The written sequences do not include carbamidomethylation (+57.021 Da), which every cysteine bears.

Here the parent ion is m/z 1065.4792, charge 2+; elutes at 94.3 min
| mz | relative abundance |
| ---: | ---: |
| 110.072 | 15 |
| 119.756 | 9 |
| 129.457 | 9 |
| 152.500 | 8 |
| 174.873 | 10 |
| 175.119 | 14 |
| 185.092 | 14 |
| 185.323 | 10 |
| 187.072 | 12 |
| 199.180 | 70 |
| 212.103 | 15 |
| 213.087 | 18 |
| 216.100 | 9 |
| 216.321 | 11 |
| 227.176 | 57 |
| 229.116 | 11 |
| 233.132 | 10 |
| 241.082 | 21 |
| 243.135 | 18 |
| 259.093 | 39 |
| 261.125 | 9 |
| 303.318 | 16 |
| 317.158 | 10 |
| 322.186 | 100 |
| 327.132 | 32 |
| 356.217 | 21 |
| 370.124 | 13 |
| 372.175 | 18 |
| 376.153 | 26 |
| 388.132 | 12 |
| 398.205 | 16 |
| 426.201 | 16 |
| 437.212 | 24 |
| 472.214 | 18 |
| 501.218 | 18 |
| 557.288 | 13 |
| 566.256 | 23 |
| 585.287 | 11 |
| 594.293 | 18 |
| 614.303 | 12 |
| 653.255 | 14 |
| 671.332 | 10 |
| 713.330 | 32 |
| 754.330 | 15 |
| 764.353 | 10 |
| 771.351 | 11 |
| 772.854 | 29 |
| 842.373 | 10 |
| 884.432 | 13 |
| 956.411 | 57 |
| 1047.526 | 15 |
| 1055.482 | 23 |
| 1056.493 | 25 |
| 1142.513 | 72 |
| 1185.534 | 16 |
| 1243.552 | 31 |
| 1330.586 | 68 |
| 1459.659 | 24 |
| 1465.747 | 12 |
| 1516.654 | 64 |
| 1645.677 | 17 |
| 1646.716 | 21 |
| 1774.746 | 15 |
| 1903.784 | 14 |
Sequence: IIEEEGESTSVNEFEDFR [99%]
Modifications: none | Mass error: +0.1 ppm | Explained intensity: 66% | Backbone bonds with an ion: 16 of 17 | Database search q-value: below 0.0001 | Stretches of unproven order: none
Peak labels:
175.119 y1
187.072 int EG
199.180 a2
227.176 b2
241.082 int EE-H2O
243.135 int IE
259.093 int EE
322.186 y2
356.217 b3
370.124 int EEE-H2O
372.175 int IEE
388.132 int EEE
437.212 y3
501.218 int IEEE
566.256 y4
614.303 b5
671.332 b6
713.330 y5
842.373 y6
956.411 y7
1055.482 y8
1056.493 p-H2O++
1142.513 y9
1243.552 y10
1330.586 y11
1459.659 y12
1516.654 y13
1645.677 y14
1774.746 y15
1903.784 y16

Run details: The protease used was trypsin. The peptide ions were fragmented by HCD.